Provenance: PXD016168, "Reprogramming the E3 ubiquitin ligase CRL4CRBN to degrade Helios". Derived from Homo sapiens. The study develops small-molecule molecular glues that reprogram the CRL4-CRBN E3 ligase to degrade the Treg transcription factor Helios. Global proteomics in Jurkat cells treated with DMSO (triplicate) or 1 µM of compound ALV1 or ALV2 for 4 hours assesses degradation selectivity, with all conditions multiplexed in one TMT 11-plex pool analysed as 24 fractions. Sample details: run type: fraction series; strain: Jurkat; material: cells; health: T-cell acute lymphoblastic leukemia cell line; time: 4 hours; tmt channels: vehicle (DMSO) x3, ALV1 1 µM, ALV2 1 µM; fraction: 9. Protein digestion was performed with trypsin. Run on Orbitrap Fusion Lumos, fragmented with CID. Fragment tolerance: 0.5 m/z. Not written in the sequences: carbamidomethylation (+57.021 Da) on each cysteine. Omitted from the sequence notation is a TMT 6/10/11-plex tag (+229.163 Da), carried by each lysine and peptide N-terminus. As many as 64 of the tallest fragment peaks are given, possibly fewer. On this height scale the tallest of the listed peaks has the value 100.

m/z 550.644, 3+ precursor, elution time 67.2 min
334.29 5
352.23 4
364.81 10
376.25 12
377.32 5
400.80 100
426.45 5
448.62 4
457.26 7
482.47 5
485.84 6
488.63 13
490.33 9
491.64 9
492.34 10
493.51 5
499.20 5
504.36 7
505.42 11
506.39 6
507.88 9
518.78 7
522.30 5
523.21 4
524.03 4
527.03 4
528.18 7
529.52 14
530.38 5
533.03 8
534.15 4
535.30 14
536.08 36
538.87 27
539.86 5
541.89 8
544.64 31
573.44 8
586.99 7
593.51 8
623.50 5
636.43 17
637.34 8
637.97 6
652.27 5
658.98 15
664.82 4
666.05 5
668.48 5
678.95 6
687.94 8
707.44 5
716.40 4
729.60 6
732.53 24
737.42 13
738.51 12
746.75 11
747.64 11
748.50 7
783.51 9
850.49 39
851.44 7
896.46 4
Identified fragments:
mz,ion
400.80,b4^2
850.49,y8
544.64,parent-H2O^3
636.43,y6
535.30,y5
737.42,y7
507.88,b6^2
783.51,b4-NH3
687.94,b10^2
586.99,b8^2
851.44,y8 13C
668.48,b3-NH3
Likeliest peptide: RLWDLTTGTTTR
Match confidence: almost certain, 99%
Modified residues: only the fixed ones | Share of listed intensity explained: 37% | Bonds covered: 6 of 11 | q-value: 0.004 | Protein match: Small ribosomal subunit protein RACK1 (RACK1, P63244) | Location: 88-99 | Taxon: Homo sapiens | Peptide ends: one end was not made by the enzyme | Residues the ladder does not order: R1-D4, T11-R12